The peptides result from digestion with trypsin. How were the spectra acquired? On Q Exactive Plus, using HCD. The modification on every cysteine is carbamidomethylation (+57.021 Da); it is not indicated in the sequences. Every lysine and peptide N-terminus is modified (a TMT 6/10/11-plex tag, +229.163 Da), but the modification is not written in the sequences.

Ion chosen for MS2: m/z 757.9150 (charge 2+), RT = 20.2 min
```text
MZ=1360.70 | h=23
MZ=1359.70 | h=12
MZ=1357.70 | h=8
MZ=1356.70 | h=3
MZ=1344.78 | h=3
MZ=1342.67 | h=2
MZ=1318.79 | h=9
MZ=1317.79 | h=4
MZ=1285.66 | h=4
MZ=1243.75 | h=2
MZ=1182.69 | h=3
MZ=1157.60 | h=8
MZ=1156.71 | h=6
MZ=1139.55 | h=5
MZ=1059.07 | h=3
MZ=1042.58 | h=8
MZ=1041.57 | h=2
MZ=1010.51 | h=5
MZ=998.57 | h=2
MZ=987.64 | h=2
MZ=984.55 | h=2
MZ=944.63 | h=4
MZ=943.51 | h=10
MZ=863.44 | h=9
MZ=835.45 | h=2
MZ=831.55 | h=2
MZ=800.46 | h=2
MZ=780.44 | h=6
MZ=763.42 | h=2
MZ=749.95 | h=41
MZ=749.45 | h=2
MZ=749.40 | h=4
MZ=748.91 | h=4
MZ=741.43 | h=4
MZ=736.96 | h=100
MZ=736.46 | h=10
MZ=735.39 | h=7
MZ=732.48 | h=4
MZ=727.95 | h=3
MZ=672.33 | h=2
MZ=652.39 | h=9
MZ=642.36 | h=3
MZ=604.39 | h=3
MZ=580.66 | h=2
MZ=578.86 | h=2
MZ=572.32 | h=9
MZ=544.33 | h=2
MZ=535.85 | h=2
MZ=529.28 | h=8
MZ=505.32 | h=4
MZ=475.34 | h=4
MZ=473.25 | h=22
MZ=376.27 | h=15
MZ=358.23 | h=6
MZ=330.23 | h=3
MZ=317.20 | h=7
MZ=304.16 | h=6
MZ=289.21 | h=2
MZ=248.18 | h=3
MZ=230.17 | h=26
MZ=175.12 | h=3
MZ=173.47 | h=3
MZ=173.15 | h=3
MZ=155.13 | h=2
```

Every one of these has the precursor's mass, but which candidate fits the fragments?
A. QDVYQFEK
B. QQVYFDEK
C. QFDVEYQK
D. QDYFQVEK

Option: A; peptide: QDVYQFEK. Number of matched b and y ions: 14 for A, 6 for B, 4 for C and 9 for D.

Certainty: 0.99
Fragment matches:
| m/z | ion |
|---|---|
| 230.17 | tag ion |
| 473.25 | b2 |
| 376.27 | y1 |
| 943.51 | y5 |
| 572.32 | b3 |
| 652.39 | y3 |
| 863.44 | b5 |
| 1042.58 | y6 |
| 1157.60 | y7 |
| 735.39 | b4 |
| 780.44 | y4 |
| 358.23 | b1 |
| 1139.55 | b7 |
| 1010.51 | b6 |
| 505.32 | y2 |
| 749.40 | prec-NH3²⁺ |
| 748.91 | prec-H2O²⁺ |
| 330.23 | a1 |
| 835.45 | a5 |
| 544.33 | a3 |
| 763.42 | y4-NH3 |